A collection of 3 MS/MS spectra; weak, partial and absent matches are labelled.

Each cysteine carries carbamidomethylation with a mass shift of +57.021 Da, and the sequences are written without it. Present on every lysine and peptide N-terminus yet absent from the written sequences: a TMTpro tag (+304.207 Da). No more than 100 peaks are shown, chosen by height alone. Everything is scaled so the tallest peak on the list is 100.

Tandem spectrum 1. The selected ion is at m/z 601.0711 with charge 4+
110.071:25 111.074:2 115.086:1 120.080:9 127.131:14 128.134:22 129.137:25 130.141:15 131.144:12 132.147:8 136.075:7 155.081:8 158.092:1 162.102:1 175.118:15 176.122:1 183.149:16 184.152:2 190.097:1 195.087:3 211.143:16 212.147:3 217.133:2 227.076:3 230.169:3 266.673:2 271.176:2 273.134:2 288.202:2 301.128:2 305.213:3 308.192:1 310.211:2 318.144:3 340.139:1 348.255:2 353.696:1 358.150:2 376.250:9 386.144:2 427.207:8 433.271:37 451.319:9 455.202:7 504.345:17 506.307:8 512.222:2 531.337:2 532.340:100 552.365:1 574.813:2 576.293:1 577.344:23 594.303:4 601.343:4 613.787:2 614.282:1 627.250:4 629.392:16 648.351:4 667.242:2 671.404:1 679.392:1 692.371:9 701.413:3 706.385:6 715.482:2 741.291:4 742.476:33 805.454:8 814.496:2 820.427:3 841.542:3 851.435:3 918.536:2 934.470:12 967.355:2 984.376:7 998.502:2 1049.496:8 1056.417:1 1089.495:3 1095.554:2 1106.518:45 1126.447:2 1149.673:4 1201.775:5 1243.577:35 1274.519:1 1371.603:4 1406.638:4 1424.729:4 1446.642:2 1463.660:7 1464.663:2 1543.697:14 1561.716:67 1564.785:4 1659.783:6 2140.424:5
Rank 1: AGVPLVPGYHGDNQDAAFLR, probability 99%
Theoretical neutral mass: 2400.2511 Da | Backbone bonds with an ion: 18 of 19
Identified fragments: b3 = 532.340; y10 = 1106.518; b2 = 433.271; y11 = 1243.577; b5 = 742.476; tag reporter = 129.137; Imm-H = 110.071; y5 = 577.344; tag reporter = 128.134; a3 = 504.345; b4 = 629.392; PL internal = 211.143; PL-CO internal = 183.149; y1 = 175.118; tag reporter = 130.141; tag reporter = 127.131; y14-NH3 = 1543.697; y8 = 934.470; tag reporter = 131.144; Imm-F = 120.080; b1 = 376.250; y6 = 692.371; y9 = 1049.496; tag reporter = 132.147; PG internal = 155.081; y4 = 506.307; PGYH internal = 455.202; y13 = 1463.660; Imm-Y = 136.075; y15 = 1659.783; y12 = 1406.638; PGYHGD internal = 627.250; b6 = 841.542; y10-NH3 = 1089.495; HG internal = 195.087; PGY internal = 318.144; y7 = 820.427; PL internal+i = 212.147; tag ion = 305.213; Imm-H+i = 111.074; y2 = 288.202; y2-NH3 = 271.176; PGYHG internal = 512.222; YH internal = 301.128; YH-CO internal = 273.134; a1 = 348.255; PL-CO internal+i = 184.152; VPL internal = 310.211; y13+i = 1464.663; y13-NH3 = 1446.642; GYH internal = 358.150; y1-NH3 = 158.092; y1+i = 176.122

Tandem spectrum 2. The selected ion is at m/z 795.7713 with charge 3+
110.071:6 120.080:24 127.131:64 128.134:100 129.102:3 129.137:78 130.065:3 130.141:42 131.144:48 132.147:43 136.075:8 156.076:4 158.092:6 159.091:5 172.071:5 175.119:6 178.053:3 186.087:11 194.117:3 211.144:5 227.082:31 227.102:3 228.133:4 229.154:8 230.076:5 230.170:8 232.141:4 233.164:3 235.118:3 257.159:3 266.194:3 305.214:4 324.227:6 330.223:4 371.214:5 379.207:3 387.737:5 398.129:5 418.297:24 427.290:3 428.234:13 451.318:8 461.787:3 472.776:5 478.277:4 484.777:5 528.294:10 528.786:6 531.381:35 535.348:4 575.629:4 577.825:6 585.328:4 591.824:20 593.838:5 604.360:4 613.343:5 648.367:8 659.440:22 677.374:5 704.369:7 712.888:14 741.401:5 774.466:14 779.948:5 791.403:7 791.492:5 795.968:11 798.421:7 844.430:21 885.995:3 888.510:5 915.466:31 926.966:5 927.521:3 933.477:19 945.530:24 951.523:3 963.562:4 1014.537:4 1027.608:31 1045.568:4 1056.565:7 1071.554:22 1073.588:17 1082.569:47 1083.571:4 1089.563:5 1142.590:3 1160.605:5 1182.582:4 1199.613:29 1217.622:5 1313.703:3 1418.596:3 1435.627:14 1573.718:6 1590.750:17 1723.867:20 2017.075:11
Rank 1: unidentified

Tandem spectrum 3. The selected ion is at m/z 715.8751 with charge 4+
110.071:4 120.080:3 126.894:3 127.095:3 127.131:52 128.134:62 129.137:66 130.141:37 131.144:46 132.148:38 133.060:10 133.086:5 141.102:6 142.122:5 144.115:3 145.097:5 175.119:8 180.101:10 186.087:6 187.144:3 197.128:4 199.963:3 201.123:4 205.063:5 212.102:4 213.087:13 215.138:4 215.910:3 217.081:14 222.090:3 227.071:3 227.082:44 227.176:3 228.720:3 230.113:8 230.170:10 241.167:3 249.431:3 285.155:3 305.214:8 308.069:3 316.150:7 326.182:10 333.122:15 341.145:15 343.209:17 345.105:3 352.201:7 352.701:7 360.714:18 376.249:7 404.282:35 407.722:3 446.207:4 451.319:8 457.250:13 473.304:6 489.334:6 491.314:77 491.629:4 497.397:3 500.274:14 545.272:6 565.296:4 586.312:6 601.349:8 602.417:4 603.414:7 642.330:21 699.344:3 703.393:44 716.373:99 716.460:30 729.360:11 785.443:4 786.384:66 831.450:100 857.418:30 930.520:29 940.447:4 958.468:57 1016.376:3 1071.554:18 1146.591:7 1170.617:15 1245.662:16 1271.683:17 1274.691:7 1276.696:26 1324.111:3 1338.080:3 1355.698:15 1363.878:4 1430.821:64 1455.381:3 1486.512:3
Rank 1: no confident match

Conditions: Digestion protease: trypsin. MS/MS acquired on Orbitrap Exploris 480. Processing: isotope clusters collapsed and converted to charge 1; other peaks left as measured.